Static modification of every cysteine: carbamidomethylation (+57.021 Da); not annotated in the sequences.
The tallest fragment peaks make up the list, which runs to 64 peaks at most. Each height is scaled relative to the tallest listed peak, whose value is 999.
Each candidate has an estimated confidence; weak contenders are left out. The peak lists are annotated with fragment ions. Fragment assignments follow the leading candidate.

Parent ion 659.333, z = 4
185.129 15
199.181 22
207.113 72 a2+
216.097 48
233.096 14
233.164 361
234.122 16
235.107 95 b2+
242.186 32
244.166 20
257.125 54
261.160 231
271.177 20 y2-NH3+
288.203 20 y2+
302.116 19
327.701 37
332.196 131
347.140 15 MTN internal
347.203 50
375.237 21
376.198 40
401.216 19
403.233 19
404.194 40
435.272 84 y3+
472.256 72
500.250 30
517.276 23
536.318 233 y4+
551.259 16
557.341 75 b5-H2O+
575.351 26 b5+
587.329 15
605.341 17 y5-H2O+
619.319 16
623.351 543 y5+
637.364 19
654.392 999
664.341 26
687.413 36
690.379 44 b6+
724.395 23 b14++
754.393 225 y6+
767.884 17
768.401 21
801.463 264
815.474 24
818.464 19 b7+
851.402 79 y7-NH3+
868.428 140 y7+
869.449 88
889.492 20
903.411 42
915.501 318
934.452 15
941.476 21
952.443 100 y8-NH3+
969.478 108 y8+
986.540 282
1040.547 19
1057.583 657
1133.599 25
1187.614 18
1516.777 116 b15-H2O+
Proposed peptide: YALKVDKPASTMAASMTNMSTFLR
Match confidence: confident
Mods: none | Matched intensity: 33% | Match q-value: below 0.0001 | Protein's organism: Sordaria macrospora | Residues whose order the peaks leave open: Y1-A2, L3-V5, P8-A14, S15-M16, L23-R24
Likely co-fragmented peptide: FIAANFPPITAR (2+, m/z 659.37): b2+ 261.16, b3+ 332.20, y3+ 347.20, b4+ 403.23, b5+ 517.28, y6+ 654.39, b6+ 664.34, y7+ 801.46, y8+ 915.50, y9+ 986.54, y10+ 1057.58

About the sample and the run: The sample originates from Sordaria macrospora. Sample details: strain: R19027 (wild type); genotype: wild type; genome: PRJNA391581; material: mycelium; time: 7 days; medium: BMM liquid medium; method: trypsin digestion, pH 8. Protease: trypsin.